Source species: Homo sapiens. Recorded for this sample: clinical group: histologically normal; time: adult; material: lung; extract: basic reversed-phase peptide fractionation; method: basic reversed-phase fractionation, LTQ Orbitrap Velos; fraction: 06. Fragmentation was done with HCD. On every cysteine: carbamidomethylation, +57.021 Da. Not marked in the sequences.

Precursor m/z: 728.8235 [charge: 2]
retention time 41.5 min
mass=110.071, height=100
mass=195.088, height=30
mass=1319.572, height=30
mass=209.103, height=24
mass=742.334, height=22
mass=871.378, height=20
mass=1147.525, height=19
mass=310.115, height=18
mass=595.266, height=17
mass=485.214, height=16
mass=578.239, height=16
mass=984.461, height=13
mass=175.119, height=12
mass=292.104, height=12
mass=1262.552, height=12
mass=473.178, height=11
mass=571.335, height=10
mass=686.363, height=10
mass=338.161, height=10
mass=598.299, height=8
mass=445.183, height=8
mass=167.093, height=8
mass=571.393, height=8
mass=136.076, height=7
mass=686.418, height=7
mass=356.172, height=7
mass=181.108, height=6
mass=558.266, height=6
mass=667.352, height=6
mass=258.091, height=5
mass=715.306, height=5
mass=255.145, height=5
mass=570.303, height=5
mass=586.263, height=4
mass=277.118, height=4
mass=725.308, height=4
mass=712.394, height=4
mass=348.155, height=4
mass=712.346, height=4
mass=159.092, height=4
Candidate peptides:
1. HGDYIEFPCYR - 0.99
Calculated monoisotopic mass: 1455.6241 Da
Error: +5.7 ppm
Cleavages seen: 8 of 10
Neutral mass: 1455.632 Da
Residues the ladder does not order: P8-Y10
Ions assigned:
175.119 → y1
595.266 → y4
742.334 → y5
871.378 → y6
984.461 → y7
1147.525 → y8
1262.552 → y9
1319.572 → y10
195.088 → b2
310.115 → b3
473.178 → b4
586.263 → b5
715.306 → b6
578.239 → y4-NH3
725.308 → y5-NH3
292.104 → b3-H2O
167.093 → a2
445.183 → a4
558.266 → a5
258.091 → PC internal
277.118 → EF internal
110.071 → immonium H
136.076 → immonium Y